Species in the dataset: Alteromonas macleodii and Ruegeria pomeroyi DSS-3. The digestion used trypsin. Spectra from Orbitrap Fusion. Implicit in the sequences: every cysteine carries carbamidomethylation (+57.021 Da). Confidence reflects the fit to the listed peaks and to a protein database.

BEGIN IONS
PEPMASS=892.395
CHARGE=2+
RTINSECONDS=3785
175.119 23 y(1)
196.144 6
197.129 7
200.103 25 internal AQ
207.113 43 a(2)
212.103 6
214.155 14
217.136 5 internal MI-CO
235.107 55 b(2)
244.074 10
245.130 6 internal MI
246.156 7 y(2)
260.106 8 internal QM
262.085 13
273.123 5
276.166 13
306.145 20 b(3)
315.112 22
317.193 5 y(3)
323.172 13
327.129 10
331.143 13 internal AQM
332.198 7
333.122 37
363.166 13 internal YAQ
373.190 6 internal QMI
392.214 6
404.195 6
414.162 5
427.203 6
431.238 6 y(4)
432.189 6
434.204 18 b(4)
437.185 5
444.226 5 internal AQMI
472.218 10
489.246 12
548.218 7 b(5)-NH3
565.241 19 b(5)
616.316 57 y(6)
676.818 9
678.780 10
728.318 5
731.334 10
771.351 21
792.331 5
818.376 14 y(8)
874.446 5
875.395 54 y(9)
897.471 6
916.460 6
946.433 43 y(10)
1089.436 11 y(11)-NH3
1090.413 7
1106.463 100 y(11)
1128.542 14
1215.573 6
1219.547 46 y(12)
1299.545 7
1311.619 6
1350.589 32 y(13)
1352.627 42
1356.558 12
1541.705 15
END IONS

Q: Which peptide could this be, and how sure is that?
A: AYAQMICAGSDGQNAAR
Est. probability: 99%
Next best: none close
Likely interfering peptide: CTAVPQDDGTYAISGTK (2+, m/z 892.41): 262.085 b(2) | 333.122 b(3) | 392.214 y(4) | 432.189 b(4) | 897.471 y(9) | 1352.627 y(13)